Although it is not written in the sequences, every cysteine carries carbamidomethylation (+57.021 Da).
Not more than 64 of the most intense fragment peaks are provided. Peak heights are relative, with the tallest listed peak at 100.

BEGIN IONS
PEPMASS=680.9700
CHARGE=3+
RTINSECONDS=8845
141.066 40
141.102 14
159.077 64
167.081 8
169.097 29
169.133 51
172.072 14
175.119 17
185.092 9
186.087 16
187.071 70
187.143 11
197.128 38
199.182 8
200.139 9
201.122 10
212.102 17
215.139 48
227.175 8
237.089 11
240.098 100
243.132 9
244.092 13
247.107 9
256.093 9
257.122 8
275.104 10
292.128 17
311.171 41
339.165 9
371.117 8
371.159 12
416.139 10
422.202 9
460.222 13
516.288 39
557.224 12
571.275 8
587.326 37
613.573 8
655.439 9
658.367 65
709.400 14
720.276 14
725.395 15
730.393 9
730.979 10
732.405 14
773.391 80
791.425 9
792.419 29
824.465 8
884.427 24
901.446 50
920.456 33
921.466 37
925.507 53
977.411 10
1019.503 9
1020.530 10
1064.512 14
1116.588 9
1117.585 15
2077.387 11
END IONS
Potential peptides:
* GESDPAYQ(deam)QYQDAANNLR - 35%
* GESDPAYQQ(deam)YQDAANNLR - 35%
* GESDPAYQQYQDAANNLR with an M+1 precursor - 25%
Protein's organism: Homo sapiens
Observed mass: 2039.888 Da
Annotation, assuming the first: 773.39: y7, 187.07: b2, 658.37: y6, 159.08: a2, 901.45: y8, 516.29: y4, 587.33: y5, 884.43: y8-NH3, 175.12: y1, 1064.51: y9, 720.28: b7, 371.16: int. SDPA, 557.22: b6, 256.09: b3-H2O, 371.12: b4-H2O, 257.12: int. AAN

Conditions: The sample originates from Homo sapiens. Sample details: material: eutopic endometrial stromal cells; clinical group: control (no endometriosis); method: SILAC spike-in standard, Q Exactive LC-MS/MS. Peptides were produced with trypsin as the protease. The fragmentation method was HCD.